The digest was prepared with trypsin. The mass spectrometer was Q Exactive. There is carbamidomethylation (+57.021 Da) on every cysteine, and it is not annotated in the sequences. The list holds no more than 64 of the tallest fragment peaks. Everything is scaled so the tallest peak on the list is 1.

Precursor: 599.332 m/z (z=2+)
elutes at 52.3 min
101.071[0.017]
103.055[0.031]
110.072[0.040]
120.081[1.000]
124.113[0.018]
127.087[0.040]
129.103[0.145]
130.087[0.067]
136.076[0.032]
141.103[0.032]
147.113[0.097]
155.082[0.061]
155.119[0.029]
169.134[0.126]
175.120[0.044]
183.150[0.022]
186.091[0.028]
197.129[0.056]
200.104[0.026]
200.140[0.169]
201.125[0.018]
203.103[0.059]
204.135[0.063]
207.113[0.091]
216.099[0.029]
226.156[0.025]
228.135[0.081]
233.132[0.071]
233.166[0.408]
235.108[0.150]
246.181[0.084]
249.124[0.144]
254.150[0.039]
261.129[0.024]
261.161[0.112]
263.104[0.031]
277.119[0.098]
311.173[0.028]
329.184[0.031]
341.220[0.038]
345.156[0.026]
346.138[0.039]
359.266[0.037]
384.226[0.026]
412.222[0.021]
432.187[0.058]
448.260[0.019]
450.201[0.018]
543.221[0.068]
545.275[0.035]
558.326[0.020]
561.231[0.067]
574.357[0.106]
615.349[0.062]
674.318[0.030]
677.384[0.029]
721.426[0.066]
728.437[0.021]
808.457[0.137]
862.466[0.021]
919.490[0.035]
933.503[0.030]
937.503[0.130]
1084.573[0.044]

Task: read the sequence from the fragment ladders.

Precursor at m/z 599.332 and 2+, hence neutral mass 1196.649 Da.

Stepping through the y ions from the C-terminus, beginning from water plus a proton (19.018):
y1 147.113: +128.095 = K
y2 246.181: +99.068 = V
y3 359.266: +113.085 = L/I
y(n) 574.357: +215.091 = maybe N + T, or Q + S; order not shown
y(n) 721.426: +147.069 = F
y(n) 808.457: +87.031 = S
y(n) 937.503: +129.046 = E
y(n) 1084.573: +147.070 = F
Remainder from the last y ion to MH+: 113.08 = L/I

Partial sequence: LFESF<gap 215.091>LVK. Mass does not tell L from I, so L stands for either.

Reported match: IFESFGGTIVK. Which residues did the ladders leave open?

215.091 Da is GGT, whose residues add up to 215.091.
Calculated mass 1196.644 Da; observed 1196.649 Da.

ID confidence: 0.99
Annotation: 120.08 (immonium F), 129.10 (y1-H2O), 130.09 (y1-NH3), 147.11 (y1), 207.11 (internal SF-CO), 216.10 (internal GGT), 233.17 (a2), 235.11 (internal SF), 246.18 (y2), 249.12 (internal FE-CO), 261.16 (b2), 277.12 (internal FE), 329.18 (internal GGTI), 359.27 (y3), 574.36 (y6), 721.43 (y7), 808.46 (y8), 919.49 (y9-H2O), 937.50 (y9), 1084.57 (y10)